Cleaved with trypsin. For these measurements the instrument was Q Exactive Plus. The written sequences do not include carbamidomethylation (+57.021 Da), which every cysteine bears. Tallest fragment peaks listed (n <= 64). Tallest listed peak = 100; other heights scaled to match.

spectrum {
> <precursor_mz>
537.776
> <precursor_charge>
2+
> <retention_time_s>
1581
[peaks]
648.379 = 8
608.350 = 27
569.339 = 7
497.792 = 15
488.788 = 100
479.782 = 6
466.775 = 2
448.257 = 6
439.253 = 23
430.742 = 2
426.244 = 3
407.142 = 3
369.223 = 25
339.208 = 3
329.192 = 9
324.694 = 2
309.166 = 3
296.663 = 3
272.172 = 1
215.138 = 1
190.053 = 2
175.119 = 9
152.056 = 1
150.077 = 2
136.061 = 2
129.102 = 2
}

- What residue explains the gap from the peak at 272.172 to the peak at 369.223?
  The two peaks differ by 97.051; this matches proline (P), residue mass 97.053.

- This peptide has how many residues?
  9 residues in total.

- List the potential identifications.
  ATRPVT(+79.97)PPR (0.99)

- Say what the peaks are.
  175.119 (y1+) | 272.172 (y2+) | 324.694 (y6-H3PO4++) | 329.192 (b3+) | 369.223 (y3+) | 426.244 (b4+) | 488.788 (parent-H3PO4++) | 608.350 (b6-H3PO4+) | 648.379 (y6-H3PO4+)

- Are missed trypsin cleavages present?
  The peptide contains none.

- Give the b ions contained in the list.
  b3 and b4.